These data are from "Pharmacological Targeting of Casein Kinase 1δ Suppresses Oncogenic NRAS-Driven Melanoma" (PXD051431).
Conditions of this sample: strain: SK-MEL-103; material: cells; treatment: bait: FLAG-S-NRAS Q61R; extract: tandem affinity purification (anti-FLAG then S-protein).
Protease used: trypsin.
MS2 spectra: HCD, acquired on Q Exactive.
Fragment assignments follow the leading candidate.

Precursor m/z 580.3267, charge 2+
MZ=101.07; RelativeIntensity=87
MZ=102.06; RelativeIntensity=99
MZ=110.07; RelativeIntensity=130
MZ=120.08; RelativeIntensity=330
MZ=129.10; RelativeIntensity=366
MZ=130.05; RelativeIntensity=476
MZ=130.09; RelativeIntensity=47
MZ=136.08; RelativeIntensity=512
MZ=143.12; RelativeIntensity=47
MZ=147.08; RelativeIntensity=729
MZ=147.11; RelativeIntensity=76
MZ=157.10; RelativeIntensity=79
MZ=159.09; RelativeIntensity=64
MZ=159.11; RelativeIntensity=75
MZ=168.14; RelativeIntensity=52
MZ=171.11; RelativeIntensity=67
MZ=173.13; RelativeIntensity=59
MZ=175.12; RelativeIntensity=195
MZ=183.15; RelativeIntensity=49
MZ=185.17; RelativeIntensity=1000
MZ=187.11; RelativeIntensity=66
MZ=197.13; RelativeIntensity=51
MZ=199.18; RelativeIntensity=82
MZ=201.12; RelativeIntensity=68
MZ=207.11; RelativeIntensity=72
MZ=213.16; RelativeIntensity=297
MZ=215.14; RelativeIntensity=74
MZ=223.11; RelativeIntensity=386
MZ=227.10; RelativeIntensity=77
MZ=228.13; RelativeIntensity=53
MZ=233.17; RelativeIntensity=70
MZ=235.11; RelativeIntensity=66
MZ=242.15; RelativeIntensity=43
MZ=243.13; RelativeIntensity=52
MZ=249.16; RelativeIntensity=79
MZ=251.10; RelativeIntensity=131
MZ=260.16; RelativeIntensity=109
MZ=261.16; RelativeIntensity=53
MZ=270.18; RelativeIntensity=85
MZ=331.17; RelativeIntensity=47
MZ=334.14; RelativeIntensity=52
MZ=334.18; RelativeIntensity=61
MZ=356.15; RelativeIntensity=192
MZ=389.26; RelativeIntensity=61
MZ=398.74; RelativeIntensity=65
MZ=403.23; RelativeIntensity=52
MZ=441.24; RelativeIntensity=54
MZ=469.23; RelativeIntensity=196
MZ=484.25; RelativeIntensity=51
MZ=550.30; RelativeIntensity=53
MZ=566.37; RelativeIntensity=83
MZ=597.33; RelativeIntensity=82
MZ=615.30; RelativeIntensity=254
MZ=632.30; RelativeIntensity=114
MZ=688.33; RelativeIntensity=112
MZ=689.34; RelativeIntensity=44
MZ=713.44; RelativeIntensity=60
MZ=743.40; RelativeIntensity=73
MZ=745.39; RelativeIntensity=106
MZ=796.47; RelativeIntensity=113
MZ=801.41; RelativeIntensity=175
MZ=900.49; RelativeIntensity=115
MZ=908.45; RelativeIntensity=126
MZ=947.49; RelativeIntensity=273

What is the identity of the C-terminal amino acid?
Residue: glutamine (Q).

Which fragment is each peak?
147.08 y1; 260.16 y2; 615.30 y5; 743.40 y6; 947.49 y8; 213.16 b2; 270.18 b3; 900.49 b8; 130.05 y1-17; 242.15 y2-18; 243.13 y2-17; 185.17 a2; 143.12 int IG-28; 171.11 int IG; 227.10 int PE; 356.15 int PEE; 469.23 int PEEI; 101.07 Imm-Q; 102.06 Imm-E; 120.08 Imm-F

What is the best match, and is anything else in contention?
* VIGFKPEEIQ, 0.99

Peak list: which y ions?
y1, y2, y5, y6 and y8.

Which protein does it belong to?
Unconventional myosin-Id (MYO1D, O94832), residues 256 to 265.

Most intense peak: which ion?
m/z 185.17 is due to a2, that is, the first 2 residues (VI), charge 1+, minus CO.

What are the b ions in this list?
b2, b3 and b8.